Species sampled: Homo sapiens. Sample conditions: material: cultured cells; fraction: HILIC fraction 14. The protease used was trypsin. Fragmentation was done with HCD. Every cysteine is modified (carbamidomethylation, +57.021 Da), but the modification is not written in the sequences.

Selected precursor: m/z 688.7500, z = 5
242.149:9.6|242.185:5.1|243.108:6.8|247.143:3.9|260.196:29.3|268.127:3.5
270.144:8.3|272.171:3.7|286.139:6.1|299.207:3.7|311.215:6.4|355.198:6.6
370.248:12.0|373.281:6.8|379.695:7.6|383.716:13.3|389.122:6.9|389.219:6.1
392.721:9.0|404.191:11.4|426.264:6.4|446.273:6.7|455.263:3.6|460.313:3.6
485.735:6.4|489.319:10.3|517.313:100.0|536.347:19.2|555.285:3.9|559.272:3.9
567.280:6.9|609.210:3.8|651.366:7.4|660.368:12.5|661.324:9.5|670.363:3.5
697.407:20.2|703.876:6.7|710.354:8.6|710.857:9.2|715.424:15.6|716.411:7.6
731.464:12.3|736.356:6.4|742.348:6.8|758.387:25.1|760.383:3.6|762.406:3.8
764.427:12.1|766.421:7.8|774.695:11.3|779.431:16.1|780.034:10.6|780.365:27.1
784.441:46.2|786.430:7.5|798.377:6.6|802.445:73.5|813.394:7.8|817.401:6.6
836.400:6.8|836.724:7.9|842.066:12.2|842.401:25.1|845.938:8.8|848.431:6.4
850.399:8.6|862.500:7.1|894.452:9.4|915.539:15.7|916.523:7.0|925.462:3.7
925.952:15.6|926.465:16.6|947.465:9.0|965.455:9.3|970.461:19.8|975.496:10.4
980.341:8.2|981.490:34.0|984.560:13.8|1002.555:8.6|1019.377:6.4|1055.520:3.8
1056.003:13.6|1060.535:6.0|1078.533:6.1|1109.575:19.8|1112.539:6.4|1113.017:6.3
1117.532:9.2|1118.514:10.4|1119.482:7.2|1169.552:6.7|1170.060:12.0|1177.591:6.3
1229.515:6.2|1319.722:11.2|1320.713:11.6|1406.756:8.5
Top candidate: KGIAFPTSISVNNCVCHFSPLKSDQDYILK isolated at M+1 (85%)
Chemical formula: C153H240N40O46S2
Calculated mass: 3437.7112 Da
Backbone bonds with an ion: 23 of 29
Source protein: Proliferation-associated protein 2G4 (PA2G4, Q9UQ80)
Residues the ladder does not order: K1-I3, P6-T7, H17-F18, P20-L21, L29-K30
Peaks accounted for: 242.15 is int. GIA; 242.19 is y2-H2O; 260.20 is y2; 268.13 is int. PTS-H2O; 286.14 is int. PTS; 299.21 is b3; 370.25 is b4; 373.28 is y3; 389.12 is int. NNC; 389.22 is int. GIAF; 392.72 is b8-H2O++; 489.32 is a5; 517.31 is b5; 536.35 is y4; 555.29 is y9++; 651.37 is y5; 660.37 is y11++; 697.41 is b7-H2O; 703.88 is y12++; 715.42 is b7; 762.41 is y6-NH3; 779.43 is y6; 780.03 is y19+++; 780.37 is y19+++ iso1; 784.44 is b8-H2O; 802.45 is b8; 842.07 is y21+++; 842.40 is y21+++ iso1; 845.94 is y14++; 894.45 is y7; 915.54 is b9; 925.95 is y15++; 975.50 is y16++; 981.49 is y8; 984.56 is b10-H2O; 1002.56 is b10; 1055.52 is y17++; 1060.54 is b28+++; 1109.58 is y9; 1112.54 is y18++; 1169.55 is y19++; 1170.06 is y19++ iso1; 1319.72 is y11; 1406.76 is y12